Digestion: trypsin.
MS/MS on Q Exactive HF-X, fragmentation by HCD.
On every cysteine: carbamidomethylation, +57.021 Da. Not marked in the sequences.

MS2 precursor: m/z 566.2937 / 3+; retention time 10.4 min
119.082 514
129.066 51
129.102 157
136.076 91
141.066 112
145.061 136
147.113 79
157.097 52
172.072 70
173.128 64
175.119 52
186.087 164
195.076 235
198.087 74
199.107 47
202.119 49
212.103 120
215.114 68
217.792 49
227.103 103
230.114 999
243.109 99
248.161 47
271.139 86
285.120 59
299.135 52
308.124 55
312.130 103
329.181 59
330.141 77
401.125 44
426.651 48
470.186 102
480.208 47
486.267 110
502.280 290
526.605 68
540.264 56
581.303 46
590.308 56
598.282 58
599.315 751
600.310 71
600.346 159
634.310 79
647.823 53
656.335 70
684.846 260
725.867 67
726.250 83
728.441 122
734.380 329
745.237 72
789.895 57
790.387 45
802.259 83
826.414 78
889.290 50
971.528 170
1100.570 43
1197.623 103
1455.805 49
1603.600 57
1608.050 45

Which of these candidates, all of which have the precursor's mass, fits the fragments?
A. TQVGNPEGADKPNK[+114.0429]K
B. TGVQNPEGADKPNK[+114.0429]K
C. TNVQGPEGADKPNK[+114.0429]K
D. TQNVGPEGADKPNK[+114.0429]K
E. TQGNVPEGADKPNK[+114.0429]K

A (TQVGNPEGADKPNK[+114.0429]K).

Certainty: 0.98
Annotation:
b2 230.11
y10 2+ 599.32
y13 2+ 734.38
y12 2+ 684.85
y8 971.53
y4 600.35
y1-H2O 129.10
y5 728.44
b2-H2O 212.10
y8 2+ 486.27
y10 1197.62
internal-PE 227.10
internal-PEGAD 470.19
internal-VGN 271.14
y1 147.11
internal-GN 172.07
y11 2+ 656.34
y13-NH3 2+ 725.87
b3 329.18
internal-PEGADK 598.28
y14-NH3 2+ 789.90
y10-H2O 2+ 590.31
b11-H2O 2+ 540.26
y11-NH3 2+ 647.82
internal-VG 157.10
internal-GA 129.07
a2 202.12
internal-PE-CO 199.11
y9 1100.57